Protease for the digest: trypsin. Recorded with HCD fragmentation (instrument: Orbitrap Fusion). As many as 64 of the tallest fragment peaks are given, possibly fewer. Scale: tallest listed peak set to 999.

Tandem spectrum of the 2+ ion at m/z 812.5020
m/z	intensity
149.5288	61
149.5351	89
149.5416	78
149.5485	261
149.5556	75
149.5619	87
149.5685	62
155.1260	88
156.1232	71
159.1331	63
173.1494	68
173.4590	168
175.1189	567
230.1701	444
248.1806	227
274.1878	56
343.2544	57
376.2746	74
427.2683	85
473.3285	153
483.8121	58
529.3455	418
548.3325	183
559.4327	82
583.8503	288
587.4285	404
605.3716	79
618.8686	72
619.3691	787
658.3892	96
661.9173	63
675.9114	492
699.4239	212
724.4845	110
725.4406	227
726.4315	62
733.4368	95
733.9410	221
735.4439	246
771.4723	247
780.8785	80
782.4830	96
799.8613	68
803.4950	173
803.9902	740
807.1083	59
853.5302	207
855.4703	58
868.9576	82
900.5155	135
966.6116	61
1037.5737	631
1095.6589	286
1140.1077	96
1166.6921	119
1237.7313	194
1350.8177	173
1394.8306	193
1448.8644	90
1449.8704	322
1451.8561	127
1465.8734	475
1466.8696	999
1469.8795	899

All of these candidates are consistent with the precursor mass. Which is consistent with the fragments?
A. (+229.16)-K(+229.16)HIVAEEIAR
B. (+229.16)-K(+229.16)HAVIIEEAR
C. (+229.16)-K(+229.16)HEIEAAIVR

(+229.16)-K(+229.16)HEIEAAIVR (C).

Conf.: 99%
Fragment ions: 175.1189 y1; 230.1701 tag ion; 274.1878 y2; 529.3455 y5; 548.3325 b5++; 559.4327 a1; 583.8503 b6++; 587.4285 b1; 619.3691 b7++; 658.3892 y6; 675.9114 b8++; 724.4845 b2; 725.4406 b9++; 771.4723 y7; 803.4950 precursor-H2O++; 803.9902 precursor-NH3++; 853.5302 b3; 900.5155 y8; 966.6116 b4; 1037.5737 y9; 1095.6589 b5; 1166.6921 b6; 1237.7313 b7; 1350.8177 b8; 1449.8704 b9